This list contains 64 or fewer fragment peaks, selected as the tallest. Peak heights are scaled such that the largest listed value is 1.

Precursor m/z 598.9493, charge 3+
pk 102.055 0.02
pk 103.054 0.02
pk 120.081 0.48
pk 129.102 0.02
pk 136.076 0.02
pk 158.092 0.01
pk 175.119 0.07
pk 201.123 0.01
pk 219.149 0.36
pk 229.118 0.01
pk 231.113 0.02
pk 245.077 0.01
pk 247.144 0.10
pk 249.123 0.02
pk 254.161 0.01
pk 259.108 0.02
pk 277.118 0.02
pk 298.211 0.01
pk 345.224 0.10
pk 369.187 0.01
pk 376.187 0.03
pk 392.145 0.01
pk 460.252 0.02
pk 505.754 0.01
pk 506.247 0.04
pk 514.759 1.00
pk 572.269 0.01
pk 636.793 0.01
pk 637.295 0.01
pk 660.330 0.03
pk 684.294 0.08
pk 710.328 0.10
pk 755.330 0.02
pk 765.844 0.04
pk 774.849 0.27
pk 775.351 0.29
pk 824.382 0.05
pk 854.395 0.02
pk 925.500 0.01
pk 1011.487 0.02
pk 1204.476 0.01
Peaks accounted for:
175.119,y_1
345.224,y_3
460.252,y_4
660.330,y_6
775.351,y_7
514.759,y_9^2
572.269,y_10^2
636.793,y_11^2
710.328,y_12^2
774.849,y_13^2
824.382,y_14^2
247.144,b_2
376.187,b_3
158.092,y_1-17
1011.487,y_9-17
505.754,y_9-18^2
506.247,y_9-17^2
765.844,y_13-18^2
219.149,a_2
201.123,int(VE-28)
229.118,int(VE)
245.077,int(ED)
249.123,int(EF-28)
254.161,int(PR)
259.108,int(EF-18)
277.118,int(EF)
369.187,int(DPR)
392.145,int(FED)
684.294,int(PRDAED)
102.055,immonium E
120.081,immonium F
637.295,y_11^2 M+1
First choice: FVEFEDPRDAEDAVR
Chance of being right: 99%
PTMs: none
Theoretical neutral mass: 1793.8220 Da
Intensity explained: 95%
Order not shown by the fragments: P7-R8, A10-E11, A13-V14

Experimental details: The sample was sourced from Homo sapiens. Experimental condition: method: Q Exactive, LC-MS/MS. The technique used to fragment the peptides was HCD.